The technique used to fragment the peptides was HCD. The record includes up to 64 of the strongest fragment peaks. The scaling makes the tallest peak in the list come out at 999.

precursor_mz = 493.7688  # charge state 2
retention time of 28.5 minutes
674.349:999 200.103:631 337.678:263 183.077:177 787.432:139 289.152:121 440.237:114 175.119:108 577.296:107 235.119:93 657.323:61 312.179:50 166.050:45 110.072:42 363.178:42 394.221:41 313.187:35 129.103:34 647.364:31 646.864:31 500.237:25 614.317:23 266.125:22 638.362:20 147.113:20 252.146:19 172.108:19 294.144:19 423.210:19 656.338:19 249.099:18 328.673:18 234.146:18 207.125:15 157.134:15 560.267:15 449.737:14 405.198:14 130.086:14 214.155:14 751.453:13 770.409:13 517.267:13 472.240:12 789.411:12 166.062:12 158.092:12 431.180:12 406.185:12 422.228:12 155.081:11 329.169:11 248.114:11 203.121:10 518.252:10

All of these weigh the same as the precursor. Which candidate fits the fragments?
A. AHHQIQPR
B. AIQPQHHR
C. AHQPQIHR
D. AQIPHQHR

D fits best. The number of matched b and y ions is 1 for A, 7 for B, 2 for C and 11 for D.

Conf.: 0.99
Ions assigned:
  110.072 Imm-H
  158.092 y1-NH3
  172.108 a2
  175.119 y1
  183.077 b2-NH3
  200.103 b2
  207.125 PH-CO internal
  235.119 PH internal
  266.125 HQ internal
  289.152 y4²⁺
  312.179 y2
  313.187 b3
  337.678 y5²⁺
  363.178 PHQ internal
  394.221 y6²⁺
  422.228 y3-H2O
  423.210 y3-NH3
  440.237 y3
  449.737 y7-NH3²⁺
  500.237 PHQH internal
  560.267 y4-NH3
  577.296 y4
  657.323 y5-NH3
  674.349 y5
  770.409 y6-NH3
  787.432 y6